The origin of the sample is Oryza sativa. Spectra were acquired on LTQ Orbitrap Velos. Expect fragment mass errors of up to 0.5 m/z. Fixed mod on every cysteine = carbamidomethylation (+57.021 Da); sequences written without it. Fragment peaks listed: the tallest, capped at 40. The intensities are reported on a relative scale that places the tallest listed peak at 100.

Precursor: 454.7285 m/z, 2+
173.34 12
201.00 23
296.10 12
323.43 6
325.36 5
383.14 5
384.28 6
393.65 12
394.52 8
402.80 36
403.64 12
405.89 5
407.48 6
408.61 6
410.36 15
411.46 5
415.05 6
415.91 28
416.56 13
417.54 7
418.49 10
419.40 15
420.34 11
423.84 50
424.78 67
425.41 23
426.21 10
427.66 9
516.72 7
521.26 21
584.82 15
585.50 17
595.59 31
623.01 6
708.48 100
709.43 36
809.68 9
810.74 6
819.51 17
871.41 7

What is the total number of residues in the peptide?
It contains 8 residues.

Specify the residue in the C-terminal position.
Lysine (K).

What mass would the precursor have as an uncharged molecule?
The expression (m/z − 1.00728) × 2 evaluates to 907.442 Da.

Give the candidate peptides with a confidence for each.
1. EALPAIS[Phospho]K: 90%

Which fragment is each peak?
y6 (708.48), y3-NH3 (410.36), a2 (173.34), y4-H3PO4(2+) or b2 (201.00), y5 or b6 (595.59), y6 M+1 (709.43)

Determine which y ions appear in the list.
y6.

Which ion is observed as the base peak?
The peak at m/z 708.48 is the ion y6, which here means the last 6 residues (LPAISK), charge 1+.

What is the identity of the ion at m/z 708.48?
For m/z 708.48, the assignment is y6: the last 6 residues (LPAISK), charge 1+.